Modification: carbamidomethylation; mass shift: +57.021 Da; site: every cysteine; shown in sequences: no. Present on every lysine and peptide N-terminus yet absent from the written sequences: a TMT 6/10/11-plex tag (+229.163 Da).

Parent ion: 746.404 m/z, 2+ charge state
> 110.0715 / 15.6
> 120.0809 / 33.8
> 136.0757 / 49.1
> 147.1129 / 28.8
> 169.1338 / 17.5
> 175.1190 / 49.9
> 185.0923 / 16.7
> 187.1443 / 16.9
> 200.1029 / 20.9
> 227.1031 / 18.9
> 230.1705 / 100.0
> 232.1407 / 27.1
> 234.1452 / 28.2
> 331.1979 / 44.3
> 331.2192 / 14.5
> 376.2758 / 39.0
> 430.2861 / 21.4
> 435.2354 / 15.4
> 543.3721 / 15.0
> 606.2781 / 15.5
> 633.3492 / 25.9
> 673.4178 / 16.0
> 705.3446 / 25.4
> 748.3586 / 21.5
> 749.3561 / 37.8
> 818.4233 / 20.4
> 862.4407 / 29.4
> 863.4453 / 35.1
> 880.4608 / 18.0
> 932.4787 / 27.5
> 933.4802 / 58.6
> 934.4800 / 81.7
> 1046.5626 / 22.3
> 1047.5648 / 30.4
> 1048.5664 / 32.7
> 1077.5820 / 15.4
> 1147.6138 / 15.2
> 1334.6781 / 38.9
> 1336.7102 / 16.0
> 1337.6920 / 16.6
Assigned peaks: 175.1190: y1, 232.1407: y2, 1046.5626: y9, 1147.6138: y10, 606.2781: b3, 705.3446: b4, 818.4233: b5, 230.1705: intact tag
Proposed peptide: DTCVILTVEGR (strong, 90%)
Theoretical neutral mass: 1490.7966 Da
Bonds covered: 7 of 10
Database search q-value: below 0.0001
Protein: Probable ATP-dependent RNA helicase DHX35 (DHX35, Q9H5Z1)
Precursor neutral mass: 1490.793 Da
Stretches of unproven order: L6-E9

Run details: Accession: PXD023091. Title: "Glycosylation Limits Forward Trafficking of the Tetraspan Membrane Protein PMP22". This one is from Homo sapiens. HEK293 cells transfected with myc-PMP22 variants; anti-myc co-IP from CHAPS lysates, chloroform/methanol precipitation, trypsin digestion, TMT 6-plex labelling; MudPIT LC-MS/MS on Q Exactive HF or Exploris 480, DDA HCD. Recorded for this sample: strain: HEK293; material: cell lysate; treatment: anti-myc co-immunoprecipitation (PMP22 bait); extract: anti-myc immunoprecipitate; method: TMT 6-plex, MudPIT LC-MS/MS. Digestion of the proteins employed trypsin. Frag. method: HCD.